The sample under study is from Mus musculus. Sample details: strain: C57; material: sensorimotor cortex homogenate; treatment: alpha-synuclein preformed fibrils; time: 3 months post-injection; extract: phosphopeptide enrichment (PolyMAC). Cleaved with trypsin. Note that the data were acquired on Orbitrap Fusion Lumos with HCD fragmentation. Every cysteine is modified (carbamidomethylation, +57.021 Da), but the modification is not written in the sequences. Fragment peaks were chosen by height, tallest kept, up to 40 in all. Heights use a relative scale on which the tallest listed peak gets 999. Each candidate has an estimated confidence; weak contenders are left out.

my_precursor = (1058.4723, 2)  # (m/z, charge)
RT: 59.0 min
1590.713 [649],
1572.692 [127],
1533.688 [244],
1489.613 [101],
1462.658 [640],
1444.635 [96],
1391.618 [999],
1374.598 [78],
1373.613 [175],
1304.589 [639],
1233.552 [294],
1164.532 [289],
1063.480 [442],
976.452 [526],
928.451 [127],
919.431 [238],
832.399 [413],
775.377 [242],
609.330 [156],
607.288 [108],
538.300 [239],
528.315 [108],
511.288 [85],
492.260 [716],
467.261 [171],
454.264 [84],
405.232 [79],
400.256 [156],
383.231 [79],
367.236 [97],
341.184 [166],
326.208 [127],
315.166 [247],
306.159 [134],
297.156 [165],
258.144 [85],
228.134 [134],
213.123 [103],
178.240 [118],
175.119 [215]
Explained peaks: y15-H3PO4 at 1391.618, y4 at 492.260, y18-H3PO4 at 1590.713, y16-H3PO4 at 1462.658, y14-H3PO4 at 1304.589, y10 at 976.452, y11 at 1063.480, y8 at 832.399, y13-H3PO4 at 1233.552, y12 at 1164.532, b4 at 315.166, y17-H3PO4 at 1533.688, y7 at 775.377, b7-H2O at 538.300, y9 at 919.431, y1 at 175.119, b6-H2O at 467.261, b4-H2O at 297.156, b8-H2O at 609.330, y2 at 306.159, internal GLG at 228.134, y5 at 607.288, y15 at 1489.613, b3 at 258.144, y3 at 405.232
Putative peptide: SGLGLGAASAS(+79.97)TSGSGPADSVMR (prob. 0.98)
PTMs: phosphorylation on S11; Chemical formula: C81H139N26O36PS; Precursor error: -0.1 ppm; Share of listed intensity explained: 83%; From protein: Microtubule-associated protein 6 (Map6, Q7TSJ2); Organism: Mus musculus; Precursor neutral mass: 2114.930 Da; Stretches of unproven order: S1-L3, L5-A8, S9-S11, P17-A18